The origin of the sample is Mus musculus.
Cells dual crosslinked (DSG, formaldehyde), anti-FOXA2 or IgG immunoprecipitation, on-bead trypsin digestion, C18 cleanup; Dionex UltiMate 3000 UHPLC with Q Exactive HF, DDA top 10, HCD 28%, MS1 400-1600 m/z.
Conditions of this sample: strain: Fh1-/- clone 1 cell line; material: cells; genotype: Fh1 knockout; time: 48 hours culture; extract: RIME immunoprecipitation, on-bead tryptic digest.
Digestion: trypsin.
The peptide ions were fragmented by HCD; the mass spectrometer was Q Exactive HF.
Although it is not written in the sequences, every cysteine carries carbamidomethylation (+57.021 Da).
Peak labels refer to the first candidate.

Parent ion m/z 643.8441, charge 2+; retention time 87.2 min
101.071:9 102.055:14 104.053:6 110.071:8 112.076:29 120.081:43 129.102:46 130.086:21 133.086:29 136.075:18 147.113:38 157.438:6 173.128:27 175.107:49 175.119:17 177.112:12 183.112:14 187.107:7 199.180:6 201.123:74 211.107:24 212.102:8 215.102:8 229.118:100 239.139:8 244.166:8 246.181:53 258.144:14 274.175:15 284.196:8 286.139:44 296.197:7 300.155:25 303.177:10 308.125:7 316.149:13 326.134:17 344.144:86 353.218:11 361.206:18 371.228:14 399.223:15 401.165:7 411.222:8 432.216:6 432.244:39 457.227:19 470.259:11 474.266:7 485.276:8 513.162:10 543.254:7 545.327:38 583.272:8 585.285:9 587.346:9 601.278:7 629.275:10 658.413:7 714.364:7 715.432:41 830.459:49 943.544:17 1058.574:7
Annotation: 229.118: b2 | 344.144: b3 | 201.123: a2 | 246.181: y2 | 830.459: y8 | 129.102: y1-H2O | 286.139: int(LDG) | 715.432: y7 | 432.244: y4 | 147.113: y1 | 545.327: y5 | 300.155: int(IAD) | 211.107: b2-H2O | 130.086: y1-NH3 | 457.227: b4 | 361.206: y3 | 326.134: b3-H2O | 943.544: y9 | 399.223: int(LDGI) | 316.149: a3 | 629.275: b6 | 284.196: int(GII) | 215.102: int(DV) | 658.413: y6 | 187.107: int(DV-CO) | 1058.574: y10 | 601.278: a6 | 401.165: int(DLDG)
Peptide call: (+27.99)-SLDLDGIIADVK (prob. 80%); alternatively S(+27.99)LDLDGIIADVK (prob. 10%)
These differ only in where the modification sits.
From protein: Keratin, type II cytoskeletal 7 (Krt7, Q9DCV7); Protein positions: 248-259; Organism: Mus musculus